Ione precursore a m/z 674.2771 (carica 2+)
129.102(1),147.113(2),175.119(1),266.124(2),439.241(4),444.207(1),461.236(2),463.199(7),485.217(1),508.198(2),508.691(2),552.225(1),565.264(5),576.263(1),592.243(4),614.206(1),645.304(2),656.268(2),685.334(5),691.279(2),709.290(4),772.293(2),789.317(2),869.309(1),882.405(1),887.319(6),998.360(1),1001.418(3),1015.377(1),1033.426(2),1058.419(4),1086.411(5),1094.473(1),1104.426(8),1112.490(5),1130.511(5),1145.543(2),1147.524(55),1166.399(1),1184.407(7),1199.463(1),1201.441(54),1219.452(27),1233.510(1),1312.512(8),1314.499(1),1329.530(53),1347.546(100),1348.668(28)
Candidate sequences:
  NAEQYKDQADK with a calcium ion in place of two protons (+37.947 Da) (unlocalised), very likely
Protein: Myosin-9 (MYH9, P35579) | Position in protein: 1857-1867 | Protein's organism: Homo sapiens | Observed mass: 1346.540 Da
Identified fragments: 1347.546: precursor | 1201.441: b10 | 1184.407: b10-NH3 | 887.319: b7 | 1086.411: b9 | 1058.419: a9 | 772.293: b6 | 461.236: y4 | 508.198: b8²⁺ | 147.113: y1 | 869.309: b7-H2O | 129.102: y1-H2O | 576.263: y5 | 1233.510: y10 | 998.360: b8-NH3 | 1015.377: b8 | 444.207: y4-NH3

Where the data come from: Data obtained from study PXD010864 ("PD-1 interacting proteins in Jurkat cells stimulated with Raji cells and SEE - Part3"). Taxonomy: Homo sapiens. Experimental condition: strain: Jurkat T cells with Raji B cells; material: cell lysate; extract: Strep-Tactin affinity purification of PD-1 complexes. Cleavage enzyme: trypsin. Acquisition was done on Orbitrap Fusion Lumos. Processing: isotope clusters collapsed and converted to charge 1; other peaks left as measured.